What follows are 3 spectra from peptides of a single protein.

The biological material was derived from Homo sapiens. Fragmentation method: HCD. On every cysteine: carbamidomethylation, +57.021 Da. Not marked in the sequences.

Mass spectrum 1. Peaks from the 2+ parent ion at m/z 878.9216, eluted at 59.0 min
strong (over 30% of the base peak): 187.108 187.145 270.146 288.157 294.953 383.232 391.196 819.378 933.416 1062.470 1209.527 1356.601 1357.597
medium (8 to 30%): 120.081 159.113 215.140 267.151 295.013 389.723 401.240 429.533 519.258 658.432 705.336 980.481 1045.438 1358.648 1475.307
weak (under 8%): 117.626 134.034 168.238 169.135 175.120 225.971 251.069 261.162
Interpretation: SVTIFFENNWQSER (prob. 99%)
What each peak is:
imm F: 120.081
a2: 159.113
y1: 175.120
b2: 187.108
int TI-CO: 187.145
int TI: 215.140
int IF: 261.162
b3-H2O: 270.146
b3: 288.157
b4-H2O: 383.232
y3: 391.196
b4: 401.240
y4: 519.258
y5: 705.336
y6: 819.378
y7: 933.416
y8-NH3: 1045.438
y8: 1062.470
y9: 1209.527
y10: 1356.601
y10 isotope: 1357.597

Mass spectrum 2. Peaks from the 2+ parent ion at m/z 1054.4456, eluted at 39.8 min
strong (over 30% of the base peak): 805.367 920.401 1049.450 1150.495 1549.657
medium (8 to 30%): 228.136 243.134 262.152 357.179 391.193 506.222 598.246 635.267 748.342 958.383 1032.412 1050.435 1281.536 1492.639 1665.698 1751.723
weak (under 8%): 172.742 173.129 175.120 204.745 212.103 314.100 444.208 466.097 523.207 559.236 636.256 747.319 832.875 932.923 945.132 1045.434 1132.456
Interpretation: GGLESDGPNMTEN(deam)GLEDESR (prob. 99%)
What each peak is:
y1: 175.120
int PN: 212.103
b3: 228.136
int LE: 243.134
y2: 262.152
b4: 357.179
y3: 391.193
b5: 444.208
y4: 506.222
b6: 559.236
b7-H2O: 598.246
y5: 635.267
y6: 748.342
y7: 805.367
y8: 920.401
b10: 958.383
y9-NH3: 1032.412
p-H2O++: 1045.434
y9: 1049.450
y10: 1150.495
y11: 1281.536
y13: 1492.639
y14: 1549.657
y16: 1751.723

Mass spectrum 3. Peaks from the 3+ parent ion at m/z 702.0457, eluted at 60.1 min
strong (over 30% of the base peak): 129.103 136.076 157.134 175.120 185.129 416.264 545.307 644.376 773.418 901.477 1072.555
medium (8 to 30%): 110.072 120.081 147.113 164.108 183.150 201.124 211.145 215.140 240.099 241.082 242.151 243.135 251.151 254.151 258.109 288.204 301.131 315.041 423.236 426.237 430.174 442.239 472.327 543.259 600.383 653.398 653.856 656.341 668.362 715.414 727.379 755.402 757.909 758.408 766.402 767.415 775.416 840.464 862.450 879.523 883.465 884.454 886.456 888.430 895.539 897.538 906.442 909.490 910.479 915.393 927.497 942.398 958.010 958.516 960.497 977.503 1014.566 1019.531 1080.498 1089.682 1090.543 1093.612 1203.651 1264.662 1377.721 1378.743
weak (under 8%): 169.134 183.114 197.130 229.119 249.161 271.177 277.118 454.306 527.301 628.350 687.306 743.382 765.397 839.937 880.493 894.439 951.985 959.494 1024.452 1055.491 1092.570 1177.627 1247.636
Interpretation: ALLEYHLSYLQEVEQLR (prob. 99%)
What each peak is:
imm H: 110.072
imm Y: 136.076
a2: 157.134
y1: 175.120
int LS-H2O: 183.114
b2: 185.129
int LS: 201.124
int LE-CO: 215.140
int EV: 229.119
int QE-H2O: 240.099
int LQ: 242.151
int LE: 243.135
int HL: 251.151
int QE: 258.109
y2-NH3: 271.177
y2: 288.204
int YH: 301.131
y3: 416.264
int EYH: 430.174
y7-H2O++: 442.239
y4-H2O: 527.301
int LEYH: 543.259
y4: 545.307
y5: 644.376
b6: 727.379
y6-H2O: 755.402
y12++: 757.909
y12++ isotope: 758.408
y6: 773.418
b7: 840.464
y7-H2O: 883.465
y7-NH3: 884.454
y7: 901.477
b8-H2O: 909.490
b8: 927.497
y15-NH3++: 951.985
y15++: 960.497
y8: 1014.566
b9-H2O: 1072.555
y9: 1177.627
b10: 1203.651
y10-NH3: 1247.636
y10: 1264.662

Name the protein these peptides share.
RNA-binding protein FXR2 (FXR2, P51116).

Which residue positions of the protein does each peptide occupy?
SVTIFFENNWQSER (37-50), ALLEYHLSYLQEVEQLR (359-375), GGLESDGPNMTENGLEDESR (562-581).

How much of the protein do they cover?
Sequence coverage is 8% (51 of 673 residues).